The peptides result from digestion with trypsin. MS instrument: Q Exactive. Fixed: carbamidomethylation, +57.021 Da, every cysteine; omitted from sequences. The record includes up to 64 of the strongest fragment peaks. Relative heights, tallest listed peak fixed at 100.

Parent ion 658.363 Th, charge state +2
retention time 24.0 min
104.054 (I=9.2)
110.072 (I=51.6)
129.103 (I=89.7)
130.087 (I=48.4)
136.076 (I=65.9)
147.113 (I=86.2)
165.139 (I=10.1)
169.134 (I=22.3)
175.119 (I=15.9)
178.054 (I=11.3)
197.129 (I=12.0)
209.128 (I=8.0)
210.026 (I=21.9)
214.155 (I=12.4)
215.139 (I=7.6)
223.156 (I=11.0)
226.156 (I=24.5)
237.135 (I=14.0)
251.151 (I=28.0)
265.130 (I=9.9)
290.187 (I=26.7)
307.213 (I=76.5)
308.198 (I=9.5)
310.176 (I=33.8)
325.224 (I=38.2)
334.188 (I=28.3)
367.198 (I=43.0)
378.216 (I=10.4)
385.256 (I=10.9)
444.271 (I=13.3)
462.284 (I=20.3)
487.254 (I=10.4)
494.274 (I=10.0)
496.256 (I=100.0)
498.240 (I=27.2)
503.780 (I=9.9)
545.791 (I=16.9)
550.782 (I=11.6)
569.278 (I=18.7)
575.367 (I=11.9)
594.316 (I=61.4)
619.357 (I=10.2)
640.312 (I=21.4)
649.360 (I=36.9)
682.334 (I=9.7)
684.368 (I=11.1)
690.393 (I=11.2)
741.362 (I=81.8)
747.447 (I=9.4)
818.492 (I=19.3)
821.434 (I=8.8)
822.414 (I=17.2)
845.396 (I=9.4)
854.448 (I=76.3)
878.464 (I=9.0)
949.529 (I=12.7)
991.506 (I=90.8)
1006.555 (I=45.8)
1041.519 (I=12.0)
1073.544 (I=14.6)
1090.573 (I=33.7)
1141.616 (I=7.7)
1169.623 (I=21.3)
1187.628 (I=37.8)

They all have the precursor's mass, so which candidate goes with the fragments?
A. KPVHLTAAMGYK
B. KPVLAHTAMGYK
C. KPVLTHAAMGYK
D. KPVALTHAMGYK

(A)
A count of matched b and y ions gives 24 for A, 19 for B, 20 for C and 19 for D.

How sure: almost certain
Ions assigned: 496.26 -> y9^2 | 991.51 -> y9 | 129.10 -> y1-H2O | 147.11 -> y1 | 741.36 -> y7 | 307.21 -> b3-H2O | 854.45 -> y8 | 136.08 -> immonium Y | 594.32 -> y11^2 | 110.07 -> immonium H | 130.09 -> y1-NH3 | 1006.56 -> b10 | 367.20 -> y3 | 325.22 -> b3 | 1187.63 -> y11 | 649.36 -> parent-H2O^2 | 310.18 -> y2 | 1090.57 -> y10 | 334.19 -> internal PVH | 251.15 -> internal HL | 498.24 -> y4 | 226.16 -> b2 | 169.13 -> internal PV-CO | 640.31 -> y6 | 1169.62 -> b11 | 462.28 -> b4 | 818.49 -> b8 | 569.28 -> y5 | 545.79 -> y10^2 | 1073.54 -> y10-NH3 | 237.14 -> internal VH | 444.27 -> b4-H2O | 949.53 -> b9 | 197.13 -> internal PV | 575.37 -> b5 | 223.16 -> internal HL-CO | 487.25 -> y9-H2O^2 | 619.36 -> internal PVHLTA | 503.78 -> b10^2 | 308.20 -> b3-NH3 | 747.45 -> b7 | 104.05 -> immonium M | 209.13 -> b2-NH3 | 1141.62 -> a11 | 215.14 -> internal LT